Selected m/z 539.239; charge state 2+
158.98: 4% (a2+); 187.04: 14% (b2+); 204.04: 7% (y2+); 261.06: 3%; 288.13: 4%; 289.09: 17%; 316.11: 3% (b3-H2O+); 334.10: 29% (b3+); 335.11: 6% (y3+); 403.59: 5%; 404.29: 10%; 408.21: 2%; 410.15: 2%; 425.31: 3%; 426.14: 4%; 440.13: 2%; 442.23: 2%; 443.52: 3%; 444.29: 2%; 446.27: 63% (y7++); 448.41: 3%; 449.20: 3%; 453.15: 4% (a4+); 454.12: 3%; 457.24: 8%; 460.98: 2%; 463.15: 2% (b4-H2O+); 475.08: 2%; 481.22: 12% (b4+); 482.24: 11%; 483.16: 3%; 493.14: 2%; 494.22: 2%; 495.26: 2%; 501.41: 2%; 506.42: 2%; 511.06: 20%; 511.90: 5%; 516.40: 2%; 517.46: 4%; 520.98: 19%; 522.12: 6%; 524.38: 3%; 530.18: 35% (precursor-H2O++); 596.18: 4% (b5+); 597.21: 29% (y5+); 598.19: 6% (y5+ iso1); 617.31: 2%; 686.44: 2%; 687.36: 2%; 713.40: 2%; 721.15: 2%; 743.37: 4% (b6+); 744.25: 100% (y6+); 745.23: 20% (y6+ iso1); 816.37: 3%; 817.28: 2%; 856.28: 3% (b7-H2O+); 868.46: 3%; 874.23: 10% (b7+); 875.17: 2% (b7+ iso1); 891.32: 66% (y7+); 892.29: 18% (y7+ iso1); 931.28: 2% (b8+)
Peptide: DAFFDFMGK
Conf.: very strong, 99%
Elemental formula: C51H68N10O14S; Order taken from the database: D1-A2

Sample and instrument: Conditions of this sample: run type: standard; material: synthetic tryptic peptide pool. Acquisition details: instrument Orbitrap Fusion ETD, fragmentation CID. Expect fragment mass errors of up to 0.5 m/z. The peptides are synthetic standards.